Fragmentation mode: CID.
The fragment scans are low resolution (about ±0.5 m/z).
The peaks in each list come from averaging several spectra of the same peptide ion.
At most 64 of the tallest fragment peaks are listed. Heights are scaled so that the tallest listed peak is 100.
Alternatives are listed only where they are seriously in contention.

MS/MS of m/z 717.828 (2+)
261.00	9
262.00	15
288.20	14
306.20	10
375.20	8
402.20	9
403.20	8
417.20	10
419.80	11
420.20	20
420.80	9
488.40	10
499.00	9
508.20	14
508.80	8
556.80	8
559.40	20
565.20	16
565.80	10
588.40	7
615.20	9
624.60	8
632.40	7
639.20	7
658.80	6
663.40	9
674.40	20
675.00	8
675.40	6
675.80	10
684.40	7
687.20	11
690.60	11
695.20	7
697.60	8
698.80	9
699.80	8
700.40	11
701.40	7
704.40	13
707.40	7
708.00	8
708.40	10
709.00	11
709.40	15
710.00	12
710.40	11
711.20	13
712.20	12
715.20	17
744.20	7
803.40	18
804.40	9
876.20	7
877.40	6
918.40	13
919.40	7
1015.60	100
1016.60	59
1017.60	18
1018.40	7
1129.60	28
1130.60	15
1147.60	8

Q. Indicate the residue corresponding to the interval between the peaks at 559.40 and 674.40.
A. For a gap of 115.00, the match is aspartate (D), with residue mass 115.03.

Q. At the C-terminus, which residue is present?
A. Arginine, i.e. R.

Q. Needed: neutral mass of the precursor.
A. The m/z less the proton mass (1.00728), all multiplied by 2, is 1433.641 Da.

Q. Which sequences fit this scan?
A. TGFNPDEDAAELR
How sure: 99%

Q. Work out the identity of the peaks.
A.
288.20	y2
306.20	b3
402.20	b4-18
417.20	y3
420.20	b4
488.40	y4
508.20	y9^2
559.40	y5
615.20	b6-17
632.40	b6
674.40	y6
709.00	p-18^2
744.20	b7-17
803.40	y7
804.40	y7 M+1
876.20	b8
918.40	y8
1015.60	y9
1016.60	y9 M+1
1018.40	b10
1129.60	y10
1130.60	y10 M+1
1147.60	b11